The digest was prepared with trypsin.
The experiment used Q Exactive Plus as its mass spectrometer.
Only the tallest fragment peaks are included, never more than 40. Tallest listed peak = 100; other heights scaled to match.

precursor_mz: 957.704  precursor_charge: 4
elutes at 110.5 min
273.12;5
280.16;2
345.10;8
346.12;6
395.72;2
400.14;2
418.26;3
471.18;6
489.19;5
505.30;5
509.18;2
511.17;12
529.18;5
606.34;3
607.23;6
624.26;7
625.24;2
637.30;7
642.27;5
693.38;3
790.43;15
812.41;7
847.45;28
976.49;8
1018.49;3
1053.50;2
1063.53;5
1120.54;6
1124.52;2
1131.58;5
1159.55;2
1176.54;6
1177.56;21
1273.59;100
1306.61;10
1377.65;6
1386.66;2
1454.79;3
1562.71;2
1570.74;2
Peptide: SGGASEPLLPHQPSLETQLYC[Carbamidomethyl]GQAEGGSEGPSTSGTLK (confidence 90%)
Mods: carbamidomethylation on C21
Molecular formula: C161H255N45O61S
Theoretical neutral mass: 3826.7956 Da
Explained intensity: 46%
Bonds covered: 15 of 37
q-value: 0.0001
Observed mass: 3826.787 Da
Peak annotations:
| m/z | ion |
|---|---|
| 273.12 | b4 |
| 346.12 | int C[Carbamidomethyl]GQ |
| 395.72 | y8++ |
| 418.26 | y4 |
| 471.18 | b6-H2O |
| 489.19 | b6 |
| 505.30 | y5 |
| 509.18 | int YC[Carbamidomethyl]GQ |
| 606.34 | y6 |
| 693.38 | y7 |
| 790.43 | y8 |
| 812.41 | b9 |
| 847.45 | y9 |
| 976.49 | y10 |
| 1063.53 | y11 |
| 1120.54 | y12 |
| 1124.52 | b21-H2O++ |
| 1159.55 | y13-H2O |
| 1177.56 | y13 |
| 1306.61 | y14 |
| 1377.65 | y15 |